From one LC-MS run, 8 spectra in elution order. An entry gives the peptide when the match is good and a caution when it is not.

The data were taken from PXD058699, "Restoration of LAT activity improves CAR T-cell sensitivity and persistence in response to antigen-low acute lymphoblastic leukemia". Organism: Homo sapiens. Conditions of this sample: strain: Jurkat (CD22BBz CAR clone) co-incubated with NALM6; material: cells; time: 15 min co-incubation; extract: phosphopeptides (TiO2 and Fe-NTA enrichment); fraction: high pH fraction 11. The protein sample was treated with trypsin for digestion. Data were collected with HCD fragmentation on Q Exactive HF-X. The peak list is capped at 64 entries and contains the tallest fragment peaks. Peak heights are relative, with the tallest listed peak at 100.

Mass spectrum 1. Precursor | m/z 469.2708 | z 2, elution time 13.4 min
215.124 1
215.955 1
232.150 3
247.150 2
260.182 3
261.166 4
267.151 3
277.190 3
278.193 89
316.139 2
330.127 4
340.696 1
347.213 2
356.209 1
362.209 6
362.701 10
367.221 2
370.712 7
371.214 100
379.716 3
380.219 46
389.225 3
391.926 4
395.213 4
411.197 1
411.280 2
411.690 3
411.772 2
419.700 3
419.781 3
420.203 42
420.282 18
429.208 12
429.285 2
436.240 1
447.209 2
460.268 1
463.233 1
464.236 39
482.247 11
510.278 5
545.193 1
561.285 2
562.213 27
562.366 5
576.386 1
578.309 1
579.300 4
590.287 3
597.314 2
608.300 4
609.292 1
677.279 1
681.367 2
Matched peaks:
- 278.193: y2
- 420.282: prec-98(2+)
- 562.366: b5-98
- 261.166: y2-17
- 260.182: y2-18
- 347.213: y3-98
- 247.150: b2-17
- 576.386: y5-98
- 460.268: prec-18(2+)
Match: TR[Label:13C(6)]PK[Label:2H(4)]S[Phospho]PR[Label:13C(6)] 0.99
Theoretical neutral mass: 936.5247 Da
Explained intensity: 25%
Cleavages seen: 1 of 6
Protein match: U2 snRNP-associated SURP motif-containing protein (U2SURP, O15042)
Precursor neutral mass: 936.527 Da

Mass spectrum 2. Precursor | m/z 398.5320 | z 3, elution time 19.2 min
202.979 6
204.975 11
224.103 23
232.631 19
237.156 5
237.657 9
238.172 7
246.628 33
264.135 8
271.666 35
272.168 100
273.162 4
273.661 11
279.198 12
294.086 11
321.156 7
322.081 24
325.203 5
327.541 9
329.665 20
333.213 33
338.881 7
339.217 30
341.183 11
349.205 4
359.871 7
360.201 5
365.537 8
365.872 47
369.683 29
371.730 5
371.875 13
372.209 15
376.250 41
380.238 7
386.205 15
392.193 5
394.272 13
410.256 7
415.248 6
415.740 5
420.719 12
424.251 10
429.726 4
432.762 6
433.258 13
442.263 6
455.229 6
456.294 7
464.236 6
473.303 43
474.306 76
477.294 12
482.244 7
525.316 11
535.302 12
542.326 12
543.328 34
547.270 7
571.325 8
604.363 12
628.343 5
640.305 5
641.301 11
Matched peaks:
- 365.872: prec-98(3+)
- 246.628: b3(2+)
- 329.665: b5-98(2+)
- 386.205: b6-98(2+)
- 394.272: b3-98
- 604.363: y6-98
- 238.172: y2
- 325.203: y3
- 429.726: b7-98(2+)
Match: R[Label:13C(6)]R[Label:13C(6)]S[Phospho]PS[Phospho]LSSK[Label:2H(4)] 0.55
Precursor neutral mass: 1192.574 Da

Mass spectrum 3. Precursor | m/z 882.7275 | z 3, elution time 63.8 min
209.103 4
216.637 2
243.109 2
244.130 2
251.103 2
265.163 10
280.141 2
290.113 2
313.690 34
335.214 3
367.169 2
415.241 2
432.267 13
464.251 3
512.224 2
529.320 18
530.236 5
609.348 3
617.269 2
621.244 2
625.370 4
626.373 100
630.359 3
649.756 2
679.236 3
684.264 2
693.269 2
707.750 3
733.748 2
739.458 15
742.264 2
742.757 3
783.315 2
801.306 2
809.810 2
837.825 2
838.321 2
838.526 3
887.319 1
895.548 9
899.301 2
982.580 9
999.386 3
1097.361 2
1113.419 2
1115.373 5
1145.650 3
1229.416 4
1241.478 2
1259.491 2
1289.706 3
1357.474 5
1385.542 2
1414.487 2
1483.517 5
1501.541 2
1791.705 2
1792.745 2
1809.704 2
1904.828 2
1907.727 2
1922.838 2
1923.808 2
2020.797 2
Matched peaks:
- 626.373: y6
- 313.690: y6(2+)
- 529.320: y5
- 739.458: y7
- 432.267: y4
- 265.163: y5(2+)
- 895.548: y9
- 982.580: y10
- 1357.474: b12
- 530.236: b5
- 1115.373: b10
- 1483.517: b14-18
- 209.103: b2
- 1229.416: b11
- 707.750: b13(2+)
- 679.236: b12(2+)
- 838.526: y8
- 1289.706: y13
- 609.348: y6-17
- 1145.650: y11
- 335.214: y3
- 742.757: b14-17(2+)
- 216.637: y4(2+)
- 512.224: b5-18
- 742.264: b14-18(2+)
- 1907.727: b18
- 899.301: b8
- 1097.361: b10-18
- 2020.797: b19
- 244.130: internal-SGV
- 1414.487: b13
- 1259.491: b12-98
- 280.141: b3
- 367.169: b4
- 617.269: b6
- 251.103: internal-SY
- 415.241: y4-17
- 243.109: internal-NQ
Match: HAASYSS[Phospho]DSENQGSYSGVIPPPPGR[Label:13C(6)] 0.90 / HAASYS[Phospho]SDSENQGSYSGVIPPPPGR[Label:13C(6)] 0.05
Theoretical neutral mass: 2645.1491 Da
Explained intensity: 85%
Cleavages seen: 19 of 24
Protein match: RalBP1-associated Eps domain-containing protein 1 (REPS1, Q96D71)
Precursor neutral mass: 2645.161 Da

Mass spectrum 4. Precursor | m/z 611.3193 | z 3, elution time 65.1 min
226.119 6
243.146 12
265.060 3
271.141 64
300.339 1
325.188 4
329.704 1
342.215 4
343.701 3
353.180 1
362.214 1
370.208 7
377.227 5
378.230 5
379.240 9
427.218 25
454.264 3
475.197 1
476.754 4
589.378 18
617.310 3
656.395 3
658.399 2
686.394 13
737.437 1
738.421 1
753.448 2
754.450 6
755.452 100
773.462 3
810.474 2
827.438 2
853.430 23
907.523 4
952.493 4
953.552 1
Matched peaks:
- 377.227: y7(2+)
- 907.523: y9
- 656.395: y6
- 617.310: b7-98
- 454.264: y9(2+)
- 810.474: y8
- 827.438: b9-98
- 753.448: y7
Match: AS[Phospho]PPPQGPLPGPPGALHR[Label:13C(6)] 0.85
Theoretical neutral mass: 1830.9237 Da
Explained intensity: 7%
Cleavages seen: 4 of 17
Protein match: OTU domain-containing protein 5 (OTUD5, Q96G74)
Precursor neutral mass: 1830.936 Da

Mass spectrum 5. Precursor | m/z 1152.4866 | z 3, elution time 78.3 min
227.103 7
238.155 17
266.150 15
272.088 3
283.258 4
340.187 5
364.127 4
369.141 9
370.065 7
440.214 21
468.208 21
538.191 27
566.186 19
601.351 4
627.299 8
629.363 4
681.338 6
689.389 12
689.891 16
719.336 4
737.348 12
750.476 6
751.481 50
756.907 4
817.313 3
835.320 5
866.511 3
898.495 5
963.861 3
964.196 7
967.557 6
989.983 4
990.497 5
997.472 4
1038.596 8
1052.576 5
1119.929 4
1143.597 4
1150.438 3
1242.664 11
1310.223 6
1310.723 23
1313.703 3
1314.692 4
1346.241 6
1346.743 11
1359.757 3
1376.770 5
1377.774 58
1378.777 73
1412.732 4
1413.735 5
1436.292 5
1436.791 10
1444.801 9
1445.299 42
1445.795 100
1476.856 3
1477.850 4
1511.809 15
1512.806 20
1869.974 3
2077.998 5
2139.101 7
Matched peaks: -
Match: none found
Precursor neutral mass: 3454.438 Da

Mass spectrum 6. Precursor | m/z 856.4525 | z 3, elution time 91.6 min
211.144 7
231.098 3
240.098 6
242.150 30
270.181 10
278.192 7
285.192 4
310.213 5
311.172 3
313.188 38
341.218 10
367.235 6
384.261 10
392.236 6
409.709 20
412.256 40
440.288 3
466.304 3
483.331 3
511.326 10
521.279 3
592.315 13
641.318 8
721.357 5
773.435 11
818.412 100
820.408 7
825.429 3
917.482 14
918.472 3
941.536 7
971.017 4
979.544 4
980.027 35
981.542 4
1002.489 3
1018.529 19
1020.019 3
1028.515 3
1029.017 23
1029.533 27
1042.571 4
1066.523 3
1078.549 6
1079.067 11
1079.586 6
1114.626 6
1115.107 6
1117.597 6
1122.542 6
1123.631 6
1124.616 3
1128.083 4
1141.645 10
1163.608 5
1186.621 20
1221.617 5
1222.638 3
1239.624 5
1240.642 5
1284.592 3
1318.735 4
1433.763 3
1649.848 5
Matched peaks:
- 818.412: y7
- 412.256: b5
- 313.188: b4
- 980.027: y18-98(2+)
- 242.150: b3
- 1029.017: y18(2+)
- 1186.621: y11-98
- 409.709: y7(2+)
- 1018.529: y9
- 917.482: y8
- 592.315: y5
- 270.181: internal-VAV
- 511.326: b6
- 384.261: a5
- 341.218: internal-AVAV
- 641.318: internal-PLVSED
- 278.192: y2
- 211.144: internal-PL
- 367.235: internal-AVVP
- 1117.597: y10
- 1078.549: y19(2+)
- 392.236: y3
- 310.213: internal-VPL
- 721.357: y6
- 1649.848: y15-98
- 1163.608: y21(2+)
- 285.192: a4
- 1128.083: y20(2+)
- 1318.735: y12-98
- 1433.763: y13-98
- 483.331: a6
- 1020.019: y18-18(2+)
- 1284.592: y11
- 521.279: y4
- 825.429: y15-98(2+)
Match: AAVAVVPLVSEDK[Label:2H(4)]S[Phospho]VTVPEAENPR[Label:13C(6)] 0.99
Theoretical neutral mass: 2566.3289 Da
Explained intensity: 74%
Cleavages seen: 14 of 23
Protein match: Zinc finger CCCH domain-containing protein 11A (ZC3H11A, O75152)
Precursor neutral mass: 2566.336 Da

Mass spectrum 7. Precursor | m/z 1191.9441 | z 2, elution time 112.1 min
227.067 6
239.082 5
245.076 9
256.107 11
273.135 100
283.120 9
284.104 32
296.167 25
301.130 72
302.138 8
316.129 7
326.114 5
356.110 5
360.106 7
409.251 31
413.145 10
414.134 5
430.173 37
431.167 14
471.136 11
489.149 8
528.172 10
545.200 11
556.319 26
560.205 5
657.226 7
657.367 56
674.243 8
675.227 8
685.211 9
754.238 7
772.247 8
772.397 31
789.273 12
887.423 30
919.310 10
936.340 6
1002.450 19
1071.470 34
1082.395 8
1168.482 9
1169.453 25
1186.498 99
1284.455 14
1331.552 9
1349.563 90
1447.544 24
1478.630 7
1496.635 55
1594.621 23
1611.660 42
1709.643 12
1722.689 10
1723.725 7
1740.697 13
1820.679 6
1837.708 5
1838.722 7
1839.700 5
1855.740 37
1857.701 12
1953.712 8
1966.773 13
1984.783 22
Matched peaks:
- 273.135: a2
- 1186.498: y10-98
- 1349.563: y11-98
- 301.130: b2
- 657.367: y5
- 1496.635: y12-98
- 1611.660: y13-98
- 430.173: b3
- 1855.740: y15-98
- 1071.470: y9-98
- 284.104: b2-17
- 409.251: y3
- 772.397: y6
- 887.423: y7
- 556.319: y4
- 296.167: y2
- 1169.453: y9
- 1447.544: y11
- 1594.621: y12
- 1984.783: y16-98
- 1002.450: y8
- 1740.697: y14-98
- 789.273: b6
- 1709.643: y13
- 545.200: b4
- 413.145: b3-17
- 528.172: b4-17
- 919.310: b7-17
- 283.120: b2-18
- 245.076: internal-ED
- 772.247: b6-17
- 674.243: b5
- 1953.712: y15
- 489.149: internal-EDED
- 360.106: internal-DED
- 316.129: internal-WE
- 1820.679: y14-18
- 936.340: b7
- 227.067: internal-ED-18
Match: NWEDEDFYDS[Phospho]DDDTFLDR[Label:13C(6)] 0.99
Theoretical neutral mass: 2381.8581 Da
Explained intensity: 84%
Cleavages seen: 14 of 17
Protein match: Kanadaptin (SLC4A1AP, Q9BWU0)
Precursor neutral mass: 2381.874 Da

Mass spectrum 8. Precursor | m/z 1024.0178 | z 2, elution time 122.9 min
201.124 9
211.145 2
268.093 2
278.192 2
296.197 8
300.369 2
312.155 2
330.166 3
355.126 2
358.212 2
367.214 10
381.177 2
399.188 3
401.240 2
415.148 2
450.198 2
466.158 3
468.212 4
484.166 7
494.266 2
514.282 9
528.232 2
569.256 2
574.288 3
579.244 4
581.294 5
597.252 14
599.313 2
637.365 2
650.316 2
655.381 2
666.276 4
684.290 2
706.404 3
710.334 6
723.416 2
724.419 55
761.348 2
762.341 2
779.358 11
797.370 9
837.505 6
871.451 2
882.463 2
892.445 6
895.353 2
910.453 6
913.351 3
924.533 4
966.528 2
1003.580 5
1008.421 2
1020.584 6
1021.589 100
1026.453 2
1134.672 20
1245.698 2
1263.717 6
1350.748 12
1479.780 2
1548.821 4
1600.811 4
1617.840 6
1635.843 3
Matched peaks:
- 1021.589: y9
- 724.419: y6
- 1134.672: y10
- 1350.748: y12
- 367.214: y3
- 514.282: y4
- 201.124: b2
- 296.197: b3-18
- 1263.717: y11
- 837.505: y7
- 1003.580: y9-18
- 924.533: y8
- 1548.821: y14-98
- 706.404: y6-18
- 1635.843: y15-98
- 330.166: internal-SEL
- 913.351: b8
- 574.288: internal-PLFSE
- 895.353: b8-18
- 655.381: internal-PSLPLF
- 211.145: internal-LP
- 358.212: internal-PLF
- 312.155: internal-SEL-18
- 1245.698: y11-18
- 1479.780: y13
- 401.240: b4
- 1008.421: b9-18
Match: LSLSS[Phospho]ESELPSLPLFSEK[Label:2H(4)] 0.90 / LSLS[Phospho]SESELPSLPLFSEK[Label:2H(4)] 0.05
Theoretical neutral mass: 2046.0112 Da
Explained intensity: 66%
Cleavages seen: 12 of 17
Protein match: Microtubule organization protein AKNA (AKNA, Q7Z591)
Precursor neutral mass: 2046.021 Da